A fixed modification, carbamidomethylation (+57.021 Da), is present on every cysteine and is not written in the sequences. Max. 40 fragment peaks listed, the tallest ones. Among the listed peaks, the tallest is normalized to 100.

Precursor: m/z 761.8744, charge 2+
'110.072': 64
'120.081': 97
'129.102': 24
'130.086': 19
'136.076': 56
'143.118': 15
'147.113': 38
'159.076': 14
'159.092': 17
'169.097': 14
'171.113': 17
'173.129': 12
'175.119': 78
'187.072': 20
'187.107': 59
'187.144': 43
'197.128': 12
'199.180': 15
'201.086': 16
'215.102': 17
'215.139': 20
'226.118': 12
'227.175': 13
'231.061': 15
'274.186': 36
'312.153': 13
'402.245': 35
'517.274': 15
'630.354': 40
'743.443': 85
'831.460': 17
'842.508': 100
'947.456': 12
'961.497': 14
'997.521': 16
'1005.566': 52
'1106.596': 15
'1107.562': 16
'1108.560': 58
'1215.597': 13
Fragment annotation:
ion	m/z
imm. Y	136.076
a2	159.076
y1	175.119
b2	187.072
y3	402.245
y4	517.274
y5	630.354
y6	743.443
y7	842.508
y8	1005.566
Assignment: ADDDTYVILDNLR
Assignment confidence: confident
Alternative assignments: n/a
Modifications: none | Molecular formula: C65H103N17O25 | Precursor neutral mass: 1521.734 Da | Order not shown by the fragments: A1-D2, D3-T5, N11-L12

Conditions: The sample material stems from Homo sapiens. Label-free proteomic comparison of the two craniopharyngioma subtypes, adamantinomatous (ACP) and papillary (PCP), using frozen tumor tissue. Six ACP and six PCP tumors were each analysed by single-run LC-MS/MS to find subtype-associated protein changes. Experimental condition: material: tumor tissue; clinical group: adamantinomatous craniopharyngioma. Protease for the digest: trypsin. Measured on Q Exactive Plus (HCD).